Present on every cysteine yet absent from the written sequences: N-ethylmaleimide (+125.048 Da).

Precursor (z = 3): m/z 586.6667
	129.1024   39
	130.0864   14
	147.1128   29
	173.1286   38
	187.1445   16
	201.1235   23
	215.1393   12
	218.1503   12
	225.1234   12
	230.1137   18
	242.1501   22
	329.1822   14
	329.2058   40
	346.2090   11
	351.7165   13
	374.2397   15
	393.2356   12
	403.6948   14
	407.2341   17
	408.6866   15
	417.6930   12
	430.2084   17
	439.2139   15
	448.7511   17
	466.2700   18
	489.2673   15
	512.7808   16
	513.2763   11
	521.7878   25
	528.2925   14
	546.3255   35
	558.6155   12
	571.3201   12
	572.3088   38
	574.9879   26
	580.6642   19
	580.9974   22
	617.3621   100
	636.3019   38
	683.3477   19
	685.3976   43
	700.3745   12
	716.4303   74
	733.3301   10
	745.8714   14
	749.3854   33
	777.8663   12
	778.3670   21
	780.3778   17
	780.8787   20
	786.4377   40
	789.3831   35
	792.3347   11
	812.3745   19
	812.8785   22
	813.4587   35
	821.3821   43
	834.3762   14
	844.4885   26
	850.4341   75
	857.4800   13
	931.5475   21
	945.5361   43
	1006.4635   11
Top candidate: RKDTAIQTQVASLQAK, very strong
Chemical formula: C74H132N24O25 | Theoretical neutral mass: 1756.9795 Da | Mass error: -0.7 ppm | Explained intensity: 45% | Backbone bonds with an ion: 9 of 15 | Protein: Dynein heavy chain, cytoplasmic (Dhc64C, P37276) | Species: Drosophila melanogaster | Observed mass: 1756.978 Da | Order not shown by the fragments: R1-I6, S12-L13
Annotated peaks: 129.1024 = y1-H2O; 130.0864 = y1-NH3; 147.1128 = y1; 201.1235 = y2-NH3; 218.1503 = y2; 230.1137 = internal QT; 242.1501 = internal IQ; 329.1822 = y3-NH3; 346.2090 = y3; 407.2341 = b7(2+); 448.7511 = b8-H2O(2+); 512.7808 = b9-H2O(2+); 513.2763 = b9-NH3(2+); 521.7878 = b9(2+); 528.2925 = y10-H2O(2+); 546.3255 = y5; 571.3201 = b10(2+); 580.6642 = precursor-H2O(3+); 580.9974 = precursor-NH3(3+); 617.3621 = y6; 685.3976 = b6; 716.4303 = y7; 813.4587 = b7; 844.4885 = y8; 945.5361 = y9
Another precursor seems to contribute: LSNRDM[+15.9949]TATLM[+15.9949]DNLK/3 at m/z 585.62, with 374.2397 = y3; 489.2673 = y4; 636.3019 = y5; 733.3301 = b6; 749.3854 = y6; 834.3762 = b7; 850.4341 = y7; 1006.4635 = b9

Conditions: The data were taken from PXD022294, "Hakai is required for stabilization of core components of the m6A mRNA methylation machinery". Sample: Drosophila melanogaster. Conditions of this sample: strain: S2R+; material: cells; genotype: control knockdown (lacZ dsRNA). Digest: trypsin. The instrument was Q Exactive Plus, and the fragmentation method was HCD.